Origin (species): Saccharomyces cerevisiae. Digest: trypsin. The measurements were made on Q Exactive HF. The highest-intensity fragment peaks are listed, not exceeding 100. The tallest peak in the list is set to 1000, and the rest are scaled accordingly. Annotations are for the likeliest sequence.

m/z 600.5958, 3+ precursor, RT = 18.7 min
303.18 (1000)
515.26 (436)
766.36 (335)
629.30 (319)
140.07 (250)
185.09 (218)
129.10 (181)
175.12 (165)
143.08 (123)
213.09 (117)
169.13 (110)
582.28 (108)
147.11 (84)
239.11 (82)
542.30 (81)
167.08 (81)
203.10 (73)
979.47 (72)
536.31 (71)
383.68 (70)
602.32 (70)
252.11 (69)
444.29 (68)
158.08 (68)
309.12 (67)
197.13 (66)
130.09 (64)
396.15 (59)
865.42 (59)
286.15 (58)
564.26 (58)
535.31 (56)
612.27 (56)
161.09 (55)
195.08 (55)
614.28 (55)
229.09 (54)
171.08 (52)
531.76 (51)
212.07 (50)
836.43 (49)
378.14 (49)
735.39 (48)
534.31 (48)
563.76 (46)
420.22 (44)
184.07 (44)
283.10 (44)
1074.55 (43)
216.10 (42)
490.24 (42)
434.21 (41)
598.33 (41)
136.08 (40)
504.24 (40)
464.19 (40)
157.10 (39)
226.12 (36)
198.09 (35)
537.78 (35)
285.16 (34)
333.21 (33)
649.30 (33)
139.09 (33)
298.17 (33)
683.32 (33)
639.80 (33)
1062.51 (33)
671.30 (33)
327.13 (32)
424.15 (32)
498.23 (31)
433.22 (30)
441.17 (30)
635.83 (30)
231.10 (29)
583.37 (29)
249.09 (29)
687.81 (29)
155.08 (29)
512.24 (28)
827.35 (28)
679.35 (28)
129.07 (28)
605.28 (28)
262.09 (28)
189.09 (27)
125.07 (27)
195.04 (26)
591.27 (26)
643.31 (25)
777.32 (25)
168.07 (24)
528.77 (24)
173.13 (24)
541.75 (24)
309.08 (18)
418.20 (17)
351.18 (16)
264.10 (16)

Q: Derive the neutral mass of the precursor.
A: With 1.00728 as the proton mass, (m/z − 1.00728) × 3 = 1798.766 Da.

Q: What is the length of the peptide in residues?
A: 15 residues long.

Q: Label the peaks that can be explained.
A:
- 175.12: y1
- 303.18: y2
- 418.20: y3
- 515.26: y4
- 629.30: y5
- 766.36: y6
- 383.68: y6^2
- 865.42: y7
- 433.22: y7^2
- 979.47: y8
- 490.24: y8^2
- 563.76: y9^2
- 614.28: y10^2
- 671.30: y11^2
- 231.10: b2
- 285.16: y2-H2O
- 286.15: y2-NH3
- 498.23: y4-NH3
- 1062.51: y9-CH4SO
- 531.76: y9-CH4SO^2
- 605.28: y10-H2O^2
- 827.35: y14-NH3^2
- 213.09: b2-H2O
- 327.13: b3-H2O
- 441.17: b4-H2O
- 203.10: a2
- 198.09: internal TN-H2O
- 216.10: internal TN
- 229.09: internal NN
- 249.09: internal TM(ox)
- 252.11: internal HN
- 262.09: internal M(ox)N
- 351.18: internal NVH
- 464.19: internal HNPD
- 564.26: y9^2 M+1

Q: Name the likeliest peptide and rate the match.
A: ETNNNTM(ox)NVHNPDQR, probability 99%

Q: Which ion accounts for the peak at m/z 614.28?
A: m/z 614.28 is identified as y10^2, representing the last 10 residues (TMNVHNPDQR), charge 2+.

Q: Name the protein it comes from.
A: Protein LDB19 (LDB19, Q12502), residues 580 to 594.

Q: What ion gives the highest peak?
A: For m/z 303.18, the assignment is y2: the last 2 residues (QR), charge 1+.

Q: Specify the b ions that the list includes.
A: b2.